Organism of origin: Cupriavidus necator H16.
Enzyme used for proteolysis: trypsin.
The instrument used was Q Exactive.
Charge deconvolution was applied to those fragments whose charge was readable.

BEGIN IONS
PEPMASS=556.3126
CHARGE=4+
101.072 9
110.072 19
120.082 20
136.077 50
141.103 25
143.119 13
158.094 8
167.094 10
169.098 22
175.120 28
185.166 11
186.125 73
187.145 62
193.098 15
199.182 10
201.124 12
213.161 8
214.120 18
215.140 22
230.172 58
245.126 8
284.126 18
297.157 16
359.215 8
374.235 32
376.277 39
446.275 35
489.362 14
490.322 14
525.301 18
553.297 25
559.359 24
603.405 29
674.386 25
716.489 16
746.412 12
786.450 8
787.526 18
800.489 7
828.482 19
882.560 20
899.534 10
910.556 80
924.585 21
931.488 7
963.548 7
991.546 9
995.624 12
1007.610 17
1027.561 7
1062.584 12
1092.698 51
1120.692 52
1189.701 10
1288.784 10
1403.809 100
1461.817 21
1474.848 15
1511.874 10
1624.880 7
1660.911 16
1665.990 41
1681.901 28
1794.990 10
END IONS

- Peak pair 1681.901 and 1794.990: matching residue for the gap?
  The gap equals 113.089 and corresponds to leucine or isoleucine (L/I), which has a residue mass of 113.084.

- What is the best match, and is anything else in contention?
  NVTIIGYGSQGHAHALNLK[TMT6plex] [firm, 99%]

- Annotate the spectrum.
  376.277 y1; 489.362 y2; 603.405 y3; 716.489 y4; 787.526 y5; 924.585 y6; 995.624 y7; 1189.701 y9; 1461.817 y12; 1624.880 y13; 1681.901 y14; 1794.990 y15; 214.120 b2; 297.157 b3-H2O; 186.125 a2; 101.072 immonium Q; 110.072 immonium H; 136.077 immonium Y; 230.172 whole tag

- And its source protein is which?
  Ketol-acid reductoisomerase (NADP(+)) (ilvC, Q0KCU2), residues 18 to 36.

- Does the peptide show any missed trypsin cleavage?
  No site was missed.

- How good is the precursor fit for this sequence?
  The theoretical value, m/z 556.3115, yields a relative error of +1.9 ppm.